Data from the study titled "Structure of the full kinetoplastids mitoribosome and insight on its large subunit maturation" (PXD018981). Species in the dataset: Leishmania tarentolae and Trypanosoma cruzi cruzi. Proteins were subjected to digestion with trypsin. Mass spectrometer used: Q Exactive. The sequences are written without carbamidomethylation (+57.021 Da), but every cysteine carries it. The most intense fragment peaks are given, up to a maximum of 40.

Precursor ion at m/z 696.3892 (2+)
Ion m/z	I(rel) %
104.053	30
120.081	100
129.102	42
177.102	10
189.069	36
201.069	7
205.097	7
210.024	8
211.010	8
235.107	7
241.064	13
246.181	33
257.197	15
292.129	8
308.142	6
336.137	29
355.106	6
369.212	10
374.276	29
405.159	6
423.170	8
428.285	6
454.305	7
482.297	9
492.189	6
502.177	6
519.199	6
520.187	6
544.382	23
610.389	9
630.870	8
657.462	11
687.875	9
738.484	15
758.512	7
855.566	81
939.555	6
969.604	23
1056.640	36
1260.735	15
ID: MGFSNPTLGIKKV 99%
Mods: none
Chemical formula: C63H106N16O17S
Theoretical neutral mass: 1390.7643 Da
Mass error: -0.3 ppm
Bonds covered: 10 of 12
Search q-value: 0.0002
Precursor neutral mass: 1390.764 Da
Order not fixed by the main ion series: G9-I10, K12-V13
Explained peaks: {"M immonium": 104.053, "F immonium": 120.081, "internal-GF-CO": 177.102, "b2": 189.069, "internal-GF": 205.097, "internal-FS": 235.107, "y2": 246.181, "internal-KK": 257.197, "internal-GFS": 292.129, "a3": 308.142, "b3": 336.137, "internal-PTLG": 369.212, "y3": 374.276, "b4-H2O": 405.159, "b4": 423.170, "y8++": 428.285, "internal-PTLGI": 482.297, "b5-H2O": 519.199, "b5-NH3": 520.187, "y5": 544.382, "internal-PTLGIK": 610.389, "y12++": 630.870, "y6": 657.462, "precursor-NH3++": 687.875, "y7": 758.512, "y8": 855.566, "y9": 969.604, "y10": 1056.640, "y12": 1260.735}